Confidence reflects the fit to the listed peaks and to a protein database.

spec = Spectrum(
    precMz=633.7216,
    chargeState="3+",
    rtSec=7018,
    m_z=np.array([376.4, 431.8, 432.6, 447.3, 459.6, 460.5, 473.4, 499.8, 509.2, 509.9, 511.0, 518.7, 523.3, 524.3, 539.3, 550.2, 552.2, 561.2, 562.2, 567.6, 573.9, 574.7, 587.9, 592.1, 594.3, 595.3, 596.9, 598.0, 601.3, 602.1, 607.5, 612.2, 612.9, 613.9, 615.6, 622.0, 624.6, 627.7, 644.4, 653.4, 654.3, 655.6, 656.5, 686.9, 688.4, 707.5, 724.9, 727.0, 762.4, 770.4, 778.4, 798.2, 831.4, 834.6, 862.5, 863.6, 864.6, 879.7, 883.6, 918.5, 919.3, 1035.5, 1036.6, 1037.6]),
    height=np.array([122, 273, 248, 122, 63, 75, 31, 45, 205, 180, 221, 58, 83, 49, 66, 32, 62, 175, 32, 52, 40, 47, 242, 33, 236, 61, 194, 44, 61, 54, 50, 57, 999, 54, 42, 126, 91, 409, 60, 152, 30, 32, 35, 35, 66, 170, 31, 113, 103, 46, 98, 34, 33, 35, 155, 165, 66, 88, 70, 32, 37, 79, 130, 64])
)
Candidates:
  [TMT6plex]-ALIENLHTAIFAK[TMT6plex] (99%)
Formula: C83[13C]8H149N19[15N]2O22; Monoisotopic mass: 1898.1395 Da; Precursor error: +1.8 ppm; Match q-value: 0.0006; Source protein: Uncharacterized protein (PAPYR_5323, A0ABQ8ULI4); Organism: Paratrimastix pyriformis; Neutral mass: 1898.143 Da; Cleavage: one end was not made by the enzyme; Residues the ladder does not order: A1-I3
Fragment assignments: 376.4 = y1 | 447.3 = y2 | 594.3 = y3 | 707.5 = y4 | 778.4 = y5 | 879.7 = y6 | 509.2 = y7^2+ | 686.9 = y10^2+ | 656.5 = b4 | 770.4 = b5 | 883.6 = b6 | 511.0 = b7^2+ | 561.2 = b8^2+ | 596.9 = b9^2+ | 653.4 = b10^2+ | 727.0 = b11^2+ | 762.4 = b12^2+ | 862.5 = y6-NH3 | 587.9 = b9-H2O^2+ | 627.7 = prec-H2O^3+ | 595.3 = y3 13C

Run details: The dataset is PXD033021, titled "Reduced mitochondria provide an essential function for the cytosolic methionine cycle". Sampled organism(s): Paratrimastix pyriformis. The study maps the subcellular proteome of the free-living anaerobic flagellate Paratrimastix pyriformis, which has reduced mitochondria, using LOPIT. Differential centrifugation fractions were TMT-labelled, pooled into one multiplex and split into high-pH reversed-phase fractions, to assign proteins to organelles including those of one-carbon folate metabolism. Conditions of this sample: material: cells; tmt channels: differential centrifugation subcellular fractions (LOPIT). Peptides were produced with trypsin as the protease. Spectra were acquired by CID fragmentation; the instrument was Orbitrap Fusion. The fragment scans are low resolution (about ±0.5 m/z).